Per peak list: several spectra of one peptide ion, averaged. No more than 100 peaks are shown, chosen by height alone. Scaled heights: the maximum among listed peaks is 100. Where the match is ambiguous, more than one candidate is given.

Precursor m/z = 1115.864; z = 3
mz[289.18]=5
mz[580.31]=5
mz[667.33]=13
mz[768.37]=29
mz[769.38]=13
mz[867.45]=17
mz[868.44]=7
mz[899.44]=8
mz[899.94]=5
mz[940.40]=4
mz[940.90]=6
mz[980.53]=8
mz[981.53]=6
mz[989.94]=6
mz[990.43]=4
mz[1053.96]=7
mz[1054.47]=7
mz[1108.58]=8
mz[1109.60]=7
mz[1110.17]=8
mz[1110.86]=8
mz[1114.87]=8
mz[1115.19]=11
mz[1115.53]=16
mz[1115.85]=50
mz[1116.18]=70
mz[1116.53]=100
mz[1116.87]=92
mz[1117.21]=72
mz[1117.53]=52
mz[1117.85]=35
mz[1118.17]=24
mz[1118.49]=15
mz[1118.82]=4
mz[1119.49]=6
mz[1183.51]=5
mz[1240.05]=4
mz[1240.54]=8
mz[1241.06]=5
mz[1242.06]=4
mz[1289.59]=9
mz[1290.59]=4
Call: GEFTMEYLEHNVVSQDVQMQLVTSYQAAK (good)
Molecular formula: C146H225N37O49S2
Theoretical neutral mass: 3344.5693 Da
Residues whose order the peaks leave open: G1-D16, Y25-K29
Assignments: 580.31 y5, 667.33 y6, 768.37 y7, 769.38 y7+i, 867.45 y8, 868.44 y8+i, 940.40 b16²⁺, 940.90 b16²⁺+i, 980.53 y9, 981.53 y9+i, 989.94 b17²⁺, 990.43 b17²⁺+i, 1053.96 b18²⁺, 1054.47 b18²⁺+i, 1108.58 y10, 1109.60 y10+i, 1110.17 p-NH3³⁺, 1115.85 p³⁺, 1116.18 p³⁺+i, 1116.53 p³⁺+2i, 1116.87 p³⁺+3i, 1183.51 b20²⁺, 1240.05 b21²⁺, 1240.54 b21²⁺+i, 1241.06 b21²⁺+2i, 1289.59 b22²⁺

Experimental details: The sample is from Zea mays. The peptide ions were fragmented by CID.